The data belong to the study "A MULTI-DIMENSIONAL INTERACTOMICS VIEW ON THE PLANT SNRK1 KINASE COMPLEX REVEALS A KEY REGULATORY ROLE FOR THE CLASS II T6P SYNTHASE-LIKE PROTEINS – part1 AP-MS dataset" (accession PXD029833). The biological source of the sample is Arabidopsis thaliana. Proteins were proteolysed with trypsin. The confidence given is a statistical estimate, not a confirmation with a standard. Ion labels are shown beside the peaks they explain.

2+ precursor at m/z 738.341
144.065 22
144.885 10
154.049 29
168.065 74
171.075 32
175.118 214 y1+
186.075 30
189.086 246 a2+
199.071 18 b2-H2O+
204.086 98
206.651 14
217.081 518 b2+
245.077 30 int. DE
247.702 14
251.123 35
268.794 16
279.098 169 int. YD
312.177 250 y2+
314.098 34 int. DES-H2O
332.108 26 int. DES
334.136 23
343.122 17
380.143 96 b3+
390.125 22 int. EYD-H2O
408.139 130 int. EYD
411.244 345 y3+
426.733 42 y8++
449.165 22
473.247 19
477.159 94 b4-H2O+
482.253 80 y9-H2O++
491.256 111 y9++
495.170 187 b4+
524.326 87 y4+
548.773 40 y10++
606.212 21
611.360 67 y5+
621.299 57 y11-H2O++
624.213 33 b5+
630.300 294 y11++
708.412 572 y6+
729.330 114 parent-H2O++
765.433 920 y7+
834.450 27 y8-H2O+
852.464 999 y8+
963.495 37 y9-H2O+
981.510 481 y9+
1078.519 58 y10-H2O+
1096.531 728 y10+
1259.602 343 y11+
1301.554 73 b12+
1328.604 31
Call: SEYDESGPSIVHR
Assignment confidence: near certain
Molecular formula: C62H94N18O24; Theoretical neutral mass: 1474.6688 Da; Share of listed intensity explained: 94%; Cleavages seen: 11 of 12; Protein match: Actin-7 (ACT7, P53492); Position in protein: 362-374; Observed mass: 1474.667 Da